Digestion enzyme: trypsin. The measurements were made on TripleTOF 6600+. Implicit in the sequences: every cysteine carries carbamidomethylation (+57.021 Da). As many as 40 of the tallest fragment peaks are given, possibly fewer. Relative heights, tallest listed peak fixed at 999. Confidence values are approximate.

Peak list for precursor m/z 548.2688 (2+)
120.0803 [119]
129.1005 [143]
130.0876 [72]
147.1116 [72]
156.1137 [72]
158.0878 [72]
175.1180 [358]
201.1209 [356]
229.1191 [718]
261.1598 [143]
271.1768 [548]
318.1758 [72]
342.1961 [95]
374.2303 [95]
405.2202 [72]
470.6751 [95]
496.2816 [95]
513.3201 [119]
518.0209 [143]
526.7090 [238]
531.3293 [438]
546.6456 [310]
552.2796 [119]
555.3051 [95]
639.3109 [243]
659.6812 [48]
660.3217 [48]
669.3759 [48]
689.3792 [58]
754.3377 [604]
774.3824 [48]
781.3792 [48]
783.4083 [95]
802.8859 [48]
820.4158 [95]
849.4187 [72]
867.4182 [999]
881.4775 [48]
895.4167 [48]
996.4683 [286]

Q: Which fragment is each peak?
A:
ion	m/z
y8	867.4182
b2	229.1191
y7	754.3377
a2	201.1209
y9	996.4683
y6	639.3109
y2	261.1598
imm F	120.0803
y5	552.2796
b3	342.1961
y1-17	130.0876
y1	147.1116
y3	318.1758
y8-18	849.4187

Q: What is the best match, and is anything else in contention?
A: VEIDSFSGNK, almost certain

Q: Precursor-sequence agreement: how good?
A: The expected m/z is 548.2695, making the error -1.2 ppm.